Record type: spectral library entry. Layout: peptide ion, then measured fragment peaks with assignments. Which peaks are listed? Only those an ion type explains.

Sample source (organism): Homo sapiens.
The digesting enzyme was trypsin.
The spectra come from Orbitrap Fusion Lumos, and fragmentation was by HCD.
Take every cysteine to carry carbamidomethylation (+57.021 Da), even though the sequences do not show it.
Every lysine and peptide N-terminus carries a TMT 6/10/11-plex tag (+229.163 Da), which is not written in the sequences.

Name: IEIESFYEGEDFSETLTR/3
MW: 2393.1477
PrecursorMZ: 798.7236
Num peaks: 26
120.080 95 imm F
136.075 100 imm Y
175.119 15 y1
230.169 12 whole tag
259.140 10 y2-17
265.119 16 internal YE-28
293.114 14 internal YE
315.261 11 a1
472.297 36 b2
490.297 30 y4
585.381 20 b3
619.344 13 y5
706.371 38 y6
714.423 49 b4
773.465 10 a5
783.443 65 b5-18
801.455 74 b5
853.439 40 y7
920.527 24 a6
930.510 36 b6-18
948.526 68 b6
968.467 41 y8
1083.587 10 a7
1111.590 15 b7
1154.531 50 y10
1283.576 12 y11
Probability: 0.99

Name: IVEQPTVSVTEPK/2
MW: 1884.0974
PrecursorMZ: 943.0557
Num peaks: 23
230.170 75 whole tag
315.259 19 a1
343.254 46 b1
376.276 9 y1
414.331 8 a2
442.322 22 b2
473.328 100 y2
543.374 7 a3
571.365 56 b3
584.364 9 y3-18
602.370 11 y3
671.427 15 a4
685.412 6 y4-18
699.425 57 b4
703.417 21 y4
802.485 7 y5
889.513 22 y6
897.519 11 b6
934.044 8 precursor-18^2+
996.584 16 b7
1083.620 10 b8
1186.687 40 y9
1412.771 19 b11
Probability: 0.99

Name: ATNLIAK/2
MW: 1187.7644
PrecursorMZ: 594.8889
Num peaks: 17
230.170 100 whole tag
273.213 8 a1
301.208 20 b1
376.277 34 y1
402.257 8 b2
447.315 29 y2
488.304 3 a3
516.301 18 b3
560.399 23 y3
585.887 13 precursor-18^2+
586.376 22 precursor-17^2+
601.387 14 a4
629.384 32 b4
673.482 9 y4
742.468 24 b5
787.524 8 y5
888.573 17 y6
Probability: 0.99

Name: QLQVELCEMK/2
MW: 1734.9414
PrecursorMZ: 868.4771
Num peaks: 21
230.170 100 whole tag
330.238 15 a1
358.231 47 b1
376.277 33 y1
471.315 25 b2
507.316 24 y2
599.374 41 b3
636.359 9 y3
698.445 22 b4
796.394 23 y4
827.483 40 b5
859.481 19 precursor-18^2+
859.972 14 precursor-17^2+
909.481 20 y5
940.564 14 b6
1038.527 32 y6
1100.607 12 b7
1137.605 15 y7
1229.638 11 b8
1265.659 15 y8
1378.716 17 y9
Probability: 0.99

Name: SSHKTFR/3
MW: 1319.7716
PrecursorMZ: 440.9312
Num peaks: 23
110.071 21 imm H
120.081 11 imm F
158.092 17 y1-17
175.119 87 y1
230.171 100 whole tag
271.151 24 b3^2+
289.207 8 a1
305.163 10 y2-17
317.203 15 b1
322.189 11 y2
376.239 7 a2
390.749 7 y4^2+
404.235 29 b2
423.237 14 y3
434.928 19 precursor-18^3+
449.781 56 b4^2+
459.280 11 y5^2+
491.299 16 b5-18^2+
500.304 29 b5^2+
502.797 18 y6^2+
513.300 12 a3
541.295 19 b3
763.465 8 y4-17
Probability: 0.99